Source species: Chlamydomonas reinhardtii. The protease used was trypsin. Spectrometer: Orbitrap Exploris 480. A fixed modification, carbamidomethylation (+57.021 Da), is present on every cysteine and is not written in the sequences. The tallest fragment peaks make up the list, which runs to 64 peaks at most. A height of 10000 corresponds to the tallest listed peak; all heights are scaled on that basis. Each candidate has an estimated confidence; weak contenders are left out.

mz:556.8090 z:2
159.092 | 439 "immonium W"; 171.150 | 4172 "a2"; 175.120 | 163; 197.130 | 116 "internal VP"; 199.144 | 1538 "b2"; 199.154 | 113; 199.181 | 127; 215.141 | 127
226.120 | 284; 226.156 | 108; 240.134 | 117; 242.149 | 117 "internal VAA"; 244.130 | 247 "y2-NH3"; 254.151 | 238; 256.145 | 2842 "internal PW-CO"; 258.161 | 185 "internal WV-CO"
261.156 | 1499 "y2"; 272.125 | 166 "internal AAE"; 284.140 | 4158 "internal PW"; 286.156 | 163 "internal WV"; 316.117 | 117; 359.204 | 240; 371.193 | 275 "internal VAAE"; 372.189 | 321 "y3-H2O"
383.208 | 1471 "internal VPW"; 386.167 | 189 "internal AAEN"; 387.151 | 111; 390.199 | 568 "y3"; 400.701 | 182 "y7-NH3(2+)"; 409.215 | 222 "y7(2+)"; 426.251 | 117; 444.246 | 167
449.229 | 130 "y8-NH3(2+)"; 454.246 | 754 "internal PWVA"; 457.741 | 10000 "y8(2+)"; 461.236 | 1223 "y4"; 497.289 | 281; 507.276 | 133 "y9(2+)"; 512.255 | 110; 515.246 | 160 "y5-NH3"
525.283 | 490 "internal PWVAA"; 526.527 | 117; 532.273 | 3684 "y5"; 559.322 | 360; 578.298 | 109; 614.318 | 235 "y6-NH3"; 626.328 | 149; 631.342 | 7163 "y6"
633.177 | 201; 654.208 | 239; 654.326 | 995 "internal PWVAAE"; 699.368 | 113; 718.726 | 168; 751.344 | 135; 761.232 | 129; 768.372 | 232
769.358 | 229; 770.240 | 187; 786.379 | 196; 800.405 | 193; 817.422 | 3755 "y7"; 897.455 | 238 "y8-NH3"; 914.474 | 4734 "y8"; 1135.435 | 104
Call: VVPWVAAENK
Est. probability: 99%
Species: Chlamydomonas reinhardtii
Measured neutral mass: 1111.603 Da